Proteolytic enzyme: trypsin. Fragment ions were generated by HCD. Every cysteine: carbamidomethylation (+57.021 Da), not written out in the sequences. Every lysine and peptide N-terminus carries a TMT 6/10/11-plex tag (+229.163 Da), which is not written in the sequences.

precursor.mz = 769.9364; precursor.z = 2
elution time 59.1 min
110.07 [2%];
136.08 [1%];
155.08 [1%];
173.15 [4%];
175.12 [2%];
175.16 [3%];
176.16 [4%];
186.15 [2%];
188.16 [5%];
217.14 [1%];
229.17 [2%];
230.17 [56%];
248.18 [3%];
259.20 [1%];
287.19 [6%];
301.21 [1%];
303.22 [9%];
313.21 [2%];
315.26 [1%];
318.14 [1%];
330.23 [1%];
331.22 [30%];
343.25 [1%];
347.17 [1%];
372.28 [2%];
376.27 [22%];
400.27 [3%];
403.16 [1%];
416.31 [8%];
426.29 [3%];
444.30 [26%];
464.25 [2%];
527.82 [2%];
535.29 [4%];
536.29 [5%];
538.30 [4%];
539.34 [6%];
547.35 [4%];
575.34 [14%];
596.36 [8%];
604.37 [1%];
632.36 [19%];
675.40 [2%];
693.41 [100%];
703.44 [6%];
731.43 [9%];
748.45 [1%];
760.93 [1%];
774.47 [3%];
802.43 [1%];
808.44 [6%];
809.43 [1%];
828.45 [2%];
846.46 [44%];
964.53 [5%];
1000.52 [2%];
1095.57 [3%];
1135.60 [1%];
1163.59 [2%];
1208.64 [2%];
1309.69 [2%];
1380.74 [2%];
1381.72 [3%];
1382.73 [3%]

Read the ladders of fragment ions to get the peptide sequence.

Precursor record: m/z 769.9364 | charge 2+ | neutral mass 1537.858 Da.

y series | from C-terminus | start H2O + H+ (19.018):
y1 376.27: +357.25 = K(+229.16)
y2 539.34: +163.07 = Y
y3 596.36: +57.02 = G
y4 693.41: +97.05 = P
y5 808.44: +115.03 = D
y(n) 964.53: +156.09 = tentatively R, or G + V, order unknown
y(n) 1095.57: +131.04 = M
y(n) 1208.64: +113.07 = L/I
Step from the last y ion to MH+: 330.23 = T with the terminal +229.16

Reading the b ions from the N-terminus, with a proton (1.007) as the start:
b1 331.22: +330.21 = T with the terminal +229.16
b2 444.30: +113.08 = L/I
b3 575.34: +131.04 = M
b4 632.36: +57.02 = G
b5 731.43: +99.07 = V
b6 846.46: +115.03 = D
b8 1000.52: +154.06 = tentatively G + P, order unknown
b9 1163.59: +163.07 = Y
End of the b ladder to MH+ - H2O: 357.26 = K(+229.16)

So the match is TLMGVDPGYK, and its mass works out to 1537.858 Da. The masses do not tell L from I, so that choice is not read from the ladders.

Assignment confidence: 99%
Explained peaks: 136.08 (immonium Y), 155.08 (int. PG), 230.17 (whole tag), 303.22 (a1), 318.14 (int. PGY), 331.22 (b1), 376.27 (y1), 403.16 (int. MGVD), 416.31 (a2), 426.29 (b2-H2O), 444.30 (b2), 539.34 (y2), 547.35 (a3), 575.34 (b3), 596.36 (y3), 604.37 (a4), 632.36 (b4), 675.40 (y4-H2O), 693.41 (y4), 703.44 (a5), 731.43 (b5), 760.93 (prec-H2O++), 808.44 (y5), 828.45 (b6-H2O), 846.46 (b6), 964.53 (y7), 1000.52 (b8), 1095.57 (y8), 1135.60 (a9), 1163.59 (b9), 1208.64 (y9)